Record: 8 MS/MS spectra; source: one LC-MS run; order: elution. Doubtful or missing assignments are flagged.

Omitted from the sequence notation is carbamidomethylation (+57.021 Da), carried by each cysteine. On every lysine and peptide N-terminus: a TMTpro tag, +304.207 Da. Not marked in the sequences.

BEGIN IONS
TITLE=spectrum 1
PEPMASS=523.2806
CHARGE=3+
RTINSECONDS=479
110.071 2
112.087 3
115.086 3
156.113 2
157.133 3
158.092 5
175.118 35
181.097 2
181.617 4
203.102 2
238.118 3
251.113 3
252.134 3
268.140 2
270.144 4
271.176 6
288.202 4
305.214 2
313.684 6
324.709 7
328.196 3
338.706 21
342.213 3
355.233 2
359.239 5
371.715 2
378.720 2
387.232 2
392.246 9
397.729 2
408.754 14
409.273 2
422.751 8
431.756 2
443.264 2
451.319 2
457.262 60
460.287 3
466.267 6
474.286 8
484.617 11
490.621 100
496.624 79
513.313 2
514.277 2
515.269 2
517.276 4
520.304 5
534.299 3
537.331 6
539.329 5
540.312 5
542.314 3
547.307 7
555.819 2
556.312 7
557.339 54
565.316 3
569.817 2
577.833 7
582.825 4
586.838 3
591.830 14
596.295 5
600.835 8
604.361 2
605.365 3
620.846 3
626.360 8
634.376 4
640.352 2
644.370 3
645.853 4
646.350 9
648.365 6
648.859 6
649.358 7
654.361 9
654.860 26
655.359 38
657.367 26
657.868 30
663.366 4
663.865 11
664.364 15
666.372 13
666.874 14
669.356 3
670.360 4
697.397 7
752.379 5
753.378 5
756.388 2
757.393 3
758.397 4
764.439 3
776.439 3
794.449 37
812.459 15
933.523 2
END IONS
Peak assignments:
ion	m/z
y1 +R	175.118
y2 +I	288.202
y3 +A	359.239
y4 +T	460.287
y5 +P	557.339
b1 +S	392.246
b2 +Q	520.304
b3(2+) +R	338.706
b4(2+) +P	387.232
b5(2+) +A	422.751
y1-NH3	158.092
y2-NH3	271.176
y3-NH3	342.213
y4-NH3	443.264
y5-H2O	539.329
y5-NH3	540.312
y6-H3PO4	626.360
y6-H3PO4(2+)	313.684
y7-H3PO4	697.397
y8-H3PO4	794.449
y8-H3PO4(2+)	397.729
b4-NH3(2+)	378.720
b6-H3PO4(2+)	457.262
b8-H3PO4(2+)	556.312
b8-H2O(2+)	596.295
b9-H3PO4(2+)	591.830
prec-H3PO4(3+)	490.621
prec-H2O(3+)	517.276
internal PTA-H2O	252.134
internal PTA	270.144
R-NH3 immonium	112.087
intact tag	305.214
Best hit: SQRPAS[Phospho]PTAIR [almost certain]

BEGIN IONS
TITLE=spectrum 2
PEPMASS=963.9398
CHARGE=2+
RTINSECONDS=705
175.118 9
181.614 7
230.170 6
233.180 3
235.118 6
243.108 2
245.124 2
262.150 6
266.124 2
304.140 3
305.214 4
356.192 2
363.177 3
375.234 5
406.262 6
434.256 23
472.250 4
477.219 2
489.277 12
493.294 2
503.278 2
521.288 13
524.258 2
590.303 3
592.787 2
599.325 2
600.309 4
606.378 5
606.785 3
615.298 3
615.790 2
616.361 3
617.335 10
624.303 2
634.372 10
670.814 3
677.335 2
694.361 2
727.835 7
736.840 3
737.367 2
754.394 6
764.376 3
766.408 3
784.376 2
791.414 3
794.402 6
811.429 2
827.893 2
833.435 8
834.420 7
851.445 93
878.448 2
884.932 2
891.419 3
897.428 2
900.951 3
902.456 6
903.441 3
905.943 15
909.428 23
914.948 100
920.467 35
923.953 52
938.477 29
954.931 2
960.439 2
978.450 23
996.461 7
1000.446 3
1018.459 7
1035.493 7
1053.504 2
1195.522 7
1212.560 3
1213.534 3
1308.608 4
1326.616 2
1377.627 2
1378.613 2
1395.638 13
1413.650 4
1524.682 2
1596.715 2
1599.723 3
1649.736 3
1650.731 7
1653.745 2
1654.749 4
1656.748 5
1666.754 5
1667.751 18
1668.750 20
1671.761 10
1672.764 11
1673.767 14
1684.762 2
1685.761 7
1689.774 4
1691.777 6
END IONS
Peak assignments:
ion	m/z
y1 +R	175.118
y2 +S	262.150
y3 +L	375.234
y4 +N	489.277
y5 +Q	617.335
y6 +H	754.394
y7 +P	851.445
b1 +E	434.256
b2 +S	521.288
b3 +L	634.372
b4 +C	794.402
b5 +D	909.428
y2-NH3	245.124
y4-NH3	472.250
y5-H2O	599.325
y5-NH3	600.309
y6-NH3	737.367
y7-H2O	833.435
y7-NH3	834.420
y8-H3PO4	920.467
y9-H3PO4	1035.493
y10-H3PO4	1195.522
y11-H3PO4	1308.608
y12-H3PO4	1395.638
b2-H2O	503.278
b3-H2O	616.361
b5-H2O	891.419
b6-H3PO4	978.450
b8-H3PO4	1212.560
b8-H3PO4(2+)	606.785
b9-H3PO4(2+)	670.814
b10-H3PO4(2+)	727.835
b11-H3PO4(2+)	784.376
b12-H3PO4(2+)	827.893
a1	406.262
a2	493.294
a3	606.378
a4	766.408
prec-H3PO4(2+)	914.948
prec-H2O(2+)	954.931
internal PH	235.118
internal QN	243.108
internal HQ	266.124
internal QNL	356.192
internal PHQ	363.177
internal PHQN	477.219
internal PHQNL	590.303
internal PHQNLS	677.335
intact tag	305.214
Best hit: ESLCDS[Phospho]PHQNLSR [almost certain]

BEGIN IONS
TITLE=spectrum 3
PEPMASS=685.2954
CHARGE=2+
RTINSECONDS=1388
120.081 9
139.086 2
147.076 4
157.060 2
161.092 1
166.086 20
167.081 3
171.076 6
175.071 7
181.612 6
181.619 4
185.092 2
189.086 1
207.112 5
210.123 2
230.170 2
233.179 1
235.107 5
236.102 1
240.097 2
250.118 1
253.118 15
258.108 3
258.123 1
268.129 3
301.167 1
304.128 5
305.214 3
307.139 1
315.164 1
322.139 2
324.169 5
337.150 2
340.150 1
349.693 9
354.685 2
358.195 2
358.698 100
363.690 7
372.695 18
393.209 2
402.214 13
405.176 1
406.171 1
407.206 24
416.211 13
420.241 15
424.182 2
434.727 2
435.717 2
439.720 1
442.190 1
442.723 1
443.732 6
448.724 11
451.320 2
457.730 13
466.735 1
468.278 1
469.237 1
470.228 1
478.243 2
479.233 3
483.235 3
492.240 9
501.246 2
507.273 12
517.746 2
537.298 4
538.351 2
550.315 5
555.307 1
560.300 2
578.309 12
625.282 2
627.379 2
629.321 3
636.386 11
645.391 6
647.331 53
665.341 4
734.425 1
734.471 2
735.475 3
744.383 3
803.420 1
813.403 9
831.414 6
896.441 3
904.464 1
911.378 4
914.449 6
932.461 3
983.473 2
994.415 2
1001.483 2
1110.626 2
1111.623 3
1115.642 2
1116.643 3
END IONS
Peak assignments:
ion	m/z
y1 +F	166.086
y2 +S	253.118
y3 +S	340.150
y6 +PST	625.282
b1 +D	420.241
b2 +S	507.273
b3 +A	578.309
y2-H2O	235.107
y3-H2O	322.139
b3-H2O	560.300
b4-H3PO4	647.331
b5-H3PO4	744.383
b6-H3PO4	831.414
b6-H2O	911.378
b7-H3PO4	932.461
a3	550.315
F immonium	120.081
intact tag	305.214
Best hit: DSAS[Phospho]PSTSSF [almost certain]

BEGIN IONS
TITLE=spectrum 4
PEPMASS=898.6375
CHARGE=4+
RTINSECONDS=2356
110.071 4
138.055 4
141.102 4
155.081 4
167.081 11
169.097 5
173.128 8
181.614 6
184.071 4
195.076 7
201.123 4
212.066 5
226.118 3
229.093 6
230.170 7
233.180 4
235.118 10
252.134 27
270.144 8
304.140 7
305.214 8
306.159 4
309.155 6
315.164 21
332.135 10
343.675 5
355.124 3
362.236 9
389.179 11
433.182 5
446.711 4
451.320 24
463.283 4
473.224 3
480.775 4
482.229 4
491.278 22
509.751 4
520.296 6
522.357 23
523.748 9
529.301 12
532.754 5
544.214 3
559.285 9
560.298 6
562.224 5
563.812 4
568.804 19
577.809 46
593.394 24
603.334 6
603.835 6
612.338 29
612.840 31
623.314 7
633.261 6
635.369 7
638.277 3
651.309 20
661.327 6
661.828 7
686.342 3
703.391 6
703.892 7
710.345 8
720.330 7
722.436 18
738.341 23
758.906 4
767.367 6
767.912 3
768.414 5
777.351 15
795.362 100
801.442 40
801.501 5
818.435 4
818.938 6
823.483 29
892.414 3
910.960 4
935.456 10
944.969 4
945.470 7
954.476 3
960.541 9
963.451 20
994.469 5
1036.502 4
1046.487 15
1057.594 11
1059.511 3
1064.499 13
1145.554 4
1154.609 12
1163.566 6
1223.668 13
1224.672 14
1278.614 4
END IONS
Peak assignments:
ion	m/z
y1 +K	451.320
y2 +A	522.357
y3 +A	593.394
y4 +E	722.436
y5 +T	823.483
y6 +H	960.541
y6(2+)	480.775
y7 +P	1057.594
y7(2+)	529.301
y9(2+) +PS[Phospho]	661.327
b1 +G	362.236
b2 +E	491.278
b3 +C	651.309
b4 +S	738.341
b5 +G	795.362
b6 +P	892.414
b7 +A	963.451
b8 +T	1064.499
b9 +V	1163.566
y7-H2O(2+)	520.296
y8-H3PO4(2+)	563.812
y9-H3PO4	1223.668
y9-H3PO4(2+)	612.338
b4-H2O	720.330
b5-H2O	777.351
b8-H2O	1046.487
b9-H2O	1145.554
a2	463.283
a3	623.314
a4	710.345
a5	767.367
a7	935.456
a8	1036.502
internal PA-CO	141.102
internal GP	155.081
internal PA	169.097
internal TV-CO	173.128
internal TV	201.123
internal GPA	226.118
internal NN	229.093
internal PH	235.118
internal PAT-H2O	252.134
internal PAT	270.144
internal TVN	315.164
H immonium	110.071
intact tag	305.214
y9-H3PO4(2+) iso1	612.840
y9(2+) iso1	661.828
y9-H3PO4 iso1	1224.672
Best hit: GECSGPATVNNS[Phospho]S[Phospho]DTESIPS[Phospho]PHTEAAK [less likely]; else GECSGPATVNNS[Phospho]SDTES[Phospho]IPS[Phospho]PHTEAAK [less likely]; else GECSGPATVNNSS[Phospho]DTES[Phospho]IPS[Phospho]PHTEAAK [less likely]; else GECSGPATVNNS[Phospho]SDT[Phospho]ESIPS[Phospho]PHTEAAK [less likely]
The peaks do not settle the modification site.

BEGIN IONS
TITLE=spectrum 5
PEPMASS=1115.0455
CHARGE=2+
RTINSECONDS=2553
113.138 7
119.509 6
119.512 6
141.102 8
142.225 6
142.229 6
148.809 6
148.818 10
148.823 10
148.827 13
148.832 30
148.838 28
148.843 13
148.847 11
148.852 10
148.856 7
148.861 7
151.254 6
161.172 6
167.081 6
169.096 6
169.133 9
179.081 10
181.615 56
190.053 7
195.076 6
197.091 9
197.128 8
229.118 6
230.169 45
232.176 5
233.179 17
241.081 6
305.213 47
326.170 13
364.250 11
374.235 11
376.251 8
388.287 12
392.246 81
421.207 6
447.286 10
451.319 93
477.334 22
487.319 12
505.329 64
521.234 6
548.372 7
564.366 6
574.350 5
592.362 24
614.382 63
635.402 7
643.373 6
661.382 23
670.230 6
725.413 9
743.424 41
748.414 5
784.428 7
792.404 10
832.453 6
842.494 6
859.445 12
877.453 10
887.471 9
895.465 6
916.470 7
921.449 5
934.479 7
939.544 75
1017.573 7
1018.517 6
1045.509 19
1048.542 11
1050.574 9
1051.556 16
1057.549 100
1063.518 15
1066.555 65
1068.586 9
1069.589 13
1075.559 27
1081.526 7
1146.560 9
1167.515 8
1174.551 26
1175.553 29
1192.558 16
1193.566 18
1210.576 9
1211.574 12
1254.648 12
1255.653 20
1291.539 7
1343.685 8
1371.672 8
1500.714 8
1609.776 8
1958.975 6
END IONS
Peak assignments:
ion	m/z
y1 +K	451.319
y2 +Y	614.382
y3 +E	743.424
y4 +V	842.494
y5 +P	939.544
y6 +E	1068.586
y8 +GE	1254.648
b1 +S	392.246
b2 +L	505.329
b3 +S	592.362
y3-H2O	725.413
y6-H2O	1050.574
y6-NH3	1051.556
b2-H2O	487.319
b3-H2O	574.350
b4-H3PO4	661.382
b5-H3PO4	748.414
b6-H3PO4	877.453
b7-H3PO4	934.479
b8-H3PO4	1063.518
b9-H3PO4	1192.558
a1	364.250
a2	477.334
a3	564.366
internal EPV	326.170
intact tag	305.213
b9-H3PO4 iso1	1193.566
Best hit: SLSS[Phospho]SEGEEPVEYK [more likely than not]; else SLSSS[Phospho]EGEEPVEYK [less likely]
The peaks do not settle the modification site.

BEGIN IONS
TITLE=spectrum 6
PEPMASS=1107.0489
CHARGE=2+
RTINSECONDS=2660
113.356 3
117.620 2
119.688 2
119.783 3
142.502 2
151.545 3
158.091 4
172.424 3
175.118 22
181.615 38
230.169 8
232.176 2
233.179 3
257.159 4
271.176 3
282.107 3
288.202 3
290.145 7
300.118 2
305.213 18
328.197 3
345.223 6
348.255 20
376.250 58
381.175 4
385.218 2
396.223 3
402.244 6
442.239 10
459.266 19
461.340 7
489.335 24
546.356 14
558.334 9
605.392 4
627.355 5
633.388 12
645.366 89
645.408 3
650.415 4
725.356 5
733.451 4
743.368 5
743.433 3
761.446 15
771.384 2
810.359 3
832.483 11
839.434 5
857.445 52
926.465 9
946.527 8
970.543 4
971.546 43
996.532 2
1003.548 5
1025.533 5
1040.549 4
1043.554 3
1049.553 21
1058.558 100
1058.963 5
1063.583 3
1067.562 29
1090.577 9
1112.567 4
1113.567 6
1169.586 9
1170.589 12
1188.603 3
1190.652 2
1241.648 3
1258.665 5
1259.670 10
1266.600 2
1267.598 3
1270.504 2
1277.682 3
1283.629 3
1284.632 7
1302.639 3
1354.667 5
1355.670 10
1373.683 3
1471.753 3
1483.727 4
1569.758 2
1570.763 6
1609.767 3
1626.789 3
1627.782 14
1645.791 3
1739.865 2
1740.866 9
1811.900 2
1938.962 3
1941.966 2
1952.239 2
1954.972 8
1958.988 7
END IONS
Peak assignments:
ion	m/z
y1 +R	175.118
y2 +L	288.202
y3 +G	345.223
y4 +G	402.244
y5 +G	459.266
y6 +V	558.334
y7 +S	645.366
y9 +PD	857.445
b1 +A	376.250
b2 +L	489.335
b3 +G	546.356
b4 +S	633.388
b5 +Q	761.446
b6 +A	832.483
b7 +N	946.527
b8 +G	1003.548
b9 +S	1090.577
y1-NH3	158.091
y2-NH3	271.176
y3-NH3	328.197
y4-NH3	385.218
y5-NH3	442.239
y7-H2O	627.355
y8-NH3	743.368
y9-H2O	839.434
y10-H3PO4	926.465
y11-H3PO4	1025.533
y12-H3PO4	1112.567
y13-H3PO4	1169.586
y14-H3PO4	1283.629
y15-H3PO4	1354.667
y17-H3PO4	1569.758
y18-H3PO4	1626.789
y19-H3PO4	1739.865
b5-H2O	743.433
b11-H3PO4	1258.665
a1	348.255
a2	461.340
a4	605.392
a5	733.451
internal PDS-H2O	282.107
internal PDS	300.118
intact tag	305.213
y12-H3PO4 iso1	1113.567
y13-H3PO4 iso1	1170.589
Best hit: ALGSQANGSVS[Phospho]PDSVGGGLR [almost certain]

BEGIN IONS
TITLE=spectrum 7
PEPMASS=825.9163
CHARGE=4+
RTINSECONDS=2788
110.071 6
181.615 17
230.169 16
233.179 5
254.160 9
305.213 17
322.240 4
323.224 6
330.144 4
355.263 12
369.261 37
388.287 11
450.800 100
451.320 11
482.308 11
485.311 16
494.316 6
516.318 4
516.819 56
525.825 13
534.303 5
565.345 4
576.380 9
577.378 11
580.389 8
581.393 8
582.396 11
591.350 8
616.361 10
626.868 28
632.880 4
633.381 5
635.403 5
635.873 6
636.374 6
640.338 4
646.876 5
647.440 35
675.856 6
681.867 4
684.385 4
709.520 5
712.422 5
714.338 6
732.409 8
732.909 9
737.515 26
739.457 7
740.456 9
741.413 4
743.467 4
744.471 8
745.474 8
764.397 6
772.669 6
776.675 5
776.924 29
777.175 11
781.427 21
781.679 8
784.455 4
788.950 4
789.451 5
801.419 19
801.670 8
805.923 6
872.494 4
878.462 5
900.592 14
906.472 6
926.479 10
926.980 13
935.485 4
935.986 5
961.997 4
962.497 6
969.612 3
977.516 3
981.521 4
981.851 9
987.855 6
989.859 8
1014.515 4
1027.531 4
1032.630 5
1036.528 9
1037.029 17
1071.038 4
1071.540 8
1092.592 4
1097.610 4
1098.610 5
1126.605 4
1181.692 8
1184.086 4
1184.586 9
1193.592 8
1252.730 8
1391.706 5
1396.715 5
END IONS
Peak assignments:
ion	m/z
y1 +K	451.320
y3 +PV	647.440
y5 +PR	900.592
y5(2+)	450.800
y6(2+) +S[Phospho]	534.303
y8(2+) +PD	640.338
y9(2+) +A	675.856
b1 +K	737.515
b1(2+)	369.261
b3(2+) +PE	482.308
y6-H3PO4	969.612
y6-H3PO4(2+)	485.311
y8-H3PO4	1181.692
y8-H3PO4(2+)	591.350
y9-H3PO4	1252.730
y9-H3PO4(2+)	626.868
y10-H3PO4(2+)	684.385
y11-H3PO4(2+)	764.397
y14-H3PO4(2+)	906.472
y16-H3PO4(2+)	1036.528
b4-H3PO4	1032.630
b4-H3PO4(2+)	516.819
b5-H3PO4(2+)	565.345
b6-H3PO4(2+)	646.876
b8-H3PO4(2+)	732.409
b9-H3PO4(2+)	788.950
b11-H3PO4(2+)	926.479
b12-H3PO4(2+)	961.997
a1	709.520
internal PR	254.160
intact tag	305.213
b8-H3PO4(2+) iso1	732.909
b9-H3PO4(2+) iso1	789.451
b11-H3PO4(2+) iso1	926.980
b12-H3PO4(2+) iso1	962.497
y16-H3PO4(2+) iso1	1037.029
Best hit: KPES[Phospho]PYGNLCDAPDS[Phospho]PRPVK isolated at M+1 [almost certain]

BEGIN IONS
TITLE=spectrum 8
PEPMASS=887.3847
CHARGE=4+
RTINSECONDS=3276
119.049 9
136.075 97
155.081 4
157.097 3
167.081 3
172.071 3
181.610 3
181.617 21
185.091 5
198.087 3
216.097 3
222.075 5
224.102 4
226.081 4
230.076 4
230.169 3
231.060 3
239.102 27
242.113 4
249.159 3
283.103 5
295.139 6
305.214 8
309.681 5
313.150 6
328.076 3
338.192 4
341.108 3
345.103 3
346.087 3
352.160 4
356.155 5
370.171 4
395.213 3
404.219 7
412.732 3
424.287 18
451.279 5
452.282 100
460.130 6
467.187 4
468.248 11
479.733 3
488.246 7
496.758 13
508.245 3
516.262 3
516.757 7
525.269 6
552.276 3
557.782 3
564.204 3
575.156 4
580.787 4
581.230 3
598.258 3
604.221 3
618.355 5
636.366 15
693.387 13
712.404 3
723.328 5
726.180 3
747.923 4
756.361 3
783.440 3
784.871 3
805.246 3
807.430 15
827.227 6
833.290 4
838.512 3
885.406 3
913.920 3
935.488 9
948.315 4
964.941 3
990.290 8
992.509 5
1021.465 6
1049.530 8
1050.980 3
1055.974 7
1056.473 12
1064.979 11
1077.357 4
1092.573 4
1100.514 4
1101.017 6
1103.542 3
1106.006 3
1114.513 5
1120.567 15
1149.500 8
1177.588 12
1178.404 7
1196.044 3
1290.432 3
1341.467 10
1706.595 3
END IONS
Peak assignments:
ion	m/z
y2 +YG	239.102
y5 +D[Cation:Na]DL	604.221
y7 +ND	833.290
y8 +D	948.315
y9 +E	1077.357
y10 +T	1178.404
y11 +Y	1341.467
b1 +F	452.282
b3 +PS	636.366
b4 +G	693.387
b5 +N	807.430
b6 +Q	935.488
b7 +G	992.509
b8 +G	1049.530
b9 +A	1120.567
b10 +G	1177.588
b3-H2O	618.355
b9-NH3	1103.542
a1	424.287
a9	1092.573
internal GP	155.081
internal PS-CO	157.097
internal PS-H2O	167.081
internal GN	172.071
internal PS	185.091
internal SQ-H2O	198.087
internal SQ	216.097
internal PSG-H2O	224.102
internal DN	230.076
internal PSG	242.113
internal PSQ-H2O	295.139
internal PSQ	313.150
internal DND	345.103
internal PSGN	356.155
internal GPSQ	370.171
Y immonium	136.075
intact tag	305.214
Best hit: FPSGNQGGAGPSQGSGGGTGGSVYTEDNDDDLYG with a sodium ion in place of a proton (+21.982 Da); the site is not settled [about even]

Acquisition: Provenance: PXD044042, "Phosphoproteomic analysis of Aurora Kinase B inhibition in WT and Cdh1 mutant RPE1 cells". This one is from Homo sapiens. Enzymatic digestion was performed using trypsin. Mass spectrometer: Orbitrap Eclipse. Fragmentation method: HCD.